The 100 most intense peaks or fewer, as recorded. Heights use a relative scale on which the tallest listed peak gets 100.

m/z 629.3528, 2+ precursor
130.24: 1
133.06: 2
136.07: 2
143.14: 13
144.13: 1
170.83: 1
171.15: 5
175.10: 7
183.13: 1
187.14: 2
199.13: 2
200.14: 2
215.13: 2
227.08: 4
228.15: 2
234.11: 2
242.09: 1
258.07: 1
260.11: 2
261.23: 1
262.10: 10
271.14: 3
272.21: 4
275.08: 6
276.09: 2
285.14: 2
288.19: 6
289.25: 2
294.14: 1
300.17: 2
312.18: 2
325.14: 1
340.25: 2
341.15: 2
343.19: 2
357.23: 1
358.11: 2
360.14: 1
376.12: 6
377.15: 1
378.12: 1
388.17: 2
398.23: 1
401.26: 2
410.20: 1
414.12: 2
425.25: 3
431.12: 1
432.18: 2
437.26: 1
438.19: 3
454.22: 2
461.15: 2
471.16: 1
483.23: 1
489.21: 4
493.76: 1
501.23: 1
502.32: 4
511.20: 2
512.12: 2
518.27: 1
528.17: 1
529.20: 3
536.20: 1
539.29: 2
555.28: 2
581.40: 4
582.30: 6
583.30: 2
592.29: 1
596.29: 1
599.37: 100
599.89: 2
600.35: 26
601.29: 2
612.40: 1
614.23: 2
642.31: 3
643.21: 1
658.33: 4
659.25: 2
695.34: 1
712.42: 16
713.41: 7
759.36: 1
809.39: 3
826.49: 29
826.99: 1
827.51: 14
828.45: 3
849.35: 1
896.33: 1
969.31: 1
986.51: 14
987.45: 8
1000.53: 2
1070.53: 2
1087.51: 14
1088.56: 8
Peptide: GITC[Carbamidomethyl]NIPTIIR [0.99]
Modifications: carbamidomethylation on C4 | Theoretical neutral mass: 1256.6911 Da | Bonds covered: 8 of 10 | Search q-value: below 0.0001 | Organism: Trichodesmium erythraeum | Observed mass: 1256.691 Da | Order not fixed by the main ion series: G1-I2, T8-I9
Fragment assignments:
175.10: y1
288.19: y2
502.32: y4
599.37: y5
712.42: y6
826.49: y7
986.51: y8
1087.51: y9
171.15: b2
272.21: b3
659.25: b6
271.14: y2-NH3
581.40: y5-H2O
582.30: y5-NH3
809.39: y7-NH3
529.20: b5-NH3
642.31: b6-NH3
143.14: a2
583.30: y5-NH3 iso1
643.21: b6-NH3 iso1
713.41: y6 iso1
987.45: y8 iso1
1088.56: y9 iso1

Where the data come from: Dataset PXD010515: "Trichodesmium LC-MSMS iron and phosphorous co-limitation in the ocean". Sample source (organism): Trichodesmium erythraeum IMS101. Experimental condition: strain: IMS101. Protease used: trypsin. Data were collected on Orbitrap Fusion. Fragments were measured at unit resolution, so match them within 0.5 m/z.